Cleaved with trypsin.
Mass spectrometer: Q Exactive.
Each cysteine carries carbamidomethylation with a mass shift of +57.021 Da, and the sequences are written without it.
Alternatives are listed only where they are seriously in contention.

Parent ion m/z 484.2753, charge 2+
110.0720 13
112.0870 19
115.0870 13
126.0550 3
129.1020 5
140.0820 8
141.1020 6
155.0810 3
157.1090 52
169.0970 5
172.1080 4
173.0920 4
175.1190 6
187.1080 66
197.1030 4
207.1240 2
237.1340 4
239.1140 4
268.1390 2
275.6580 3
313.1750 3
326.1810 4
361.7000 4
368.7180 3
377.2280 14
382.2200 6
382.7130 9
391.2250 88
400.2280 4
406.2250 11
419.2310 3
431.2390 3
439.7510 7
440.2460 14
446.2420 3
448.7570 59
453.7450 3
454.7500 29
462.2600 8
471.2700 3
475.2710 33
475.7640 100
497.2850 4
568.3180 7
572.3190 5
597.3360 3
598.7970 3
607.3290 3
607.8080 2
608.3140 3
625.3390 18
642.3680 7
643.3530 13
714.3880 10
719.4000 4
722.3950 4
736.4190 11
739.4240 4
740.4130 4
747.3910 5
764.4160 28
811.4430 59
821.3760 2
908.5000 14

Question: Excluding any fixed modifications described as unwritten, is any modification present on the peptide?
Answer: Modifications to report: none.

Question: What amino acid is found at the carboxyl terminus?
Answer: It is alanine (A).

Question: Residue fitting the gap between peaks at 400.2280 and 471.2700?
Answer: With a residue mass of 71.0371, alanine (A) matches the gap of 71.0420.

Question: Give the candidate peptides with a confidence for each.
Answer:
- RPAATAGRPA | 0.99

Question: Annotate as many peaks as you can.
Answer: y2 at 187.1080, y4 at 400.2280, y5 at 471.2700, y6 at 572.3190, y7 at 643.3530, y8 at 714.3880, y9 at 811.4430, y9²⁺ at 406.2250, b5 at 497.2850, b6 at 568.3180, b7 at 625.3390, b7²⁺ at 313.1750, b8²⁺ at 391.2250, b9²⁺ at 439.7510, y2-H2O at 169.0970, y3-NH3 at 326.1810, b2-NH3 at 237.1340, b6-H2O²⁺ at 275.6580, b7-H2O at 607.3290, b7-NH3 at 608.3140, b8-NH3 at 764.4160, b8-H2O²⁺ at 382.2200, b8-NH3²⁺ at 382.7130, b9-NH3²⁺ at 431.2390, p-H2O²⁺ at 475.2710, p-NH3²⁺ at 475.7640, internal-AT-H2O at 155.0810, internal-AT at 173.0920, Imm-R-NH3 at 112.0870

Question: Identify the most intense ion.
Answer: You are looking at p-NH3²⁺ at m/z 475.7640, which corresponds to the whole peptide after loss of ammonia.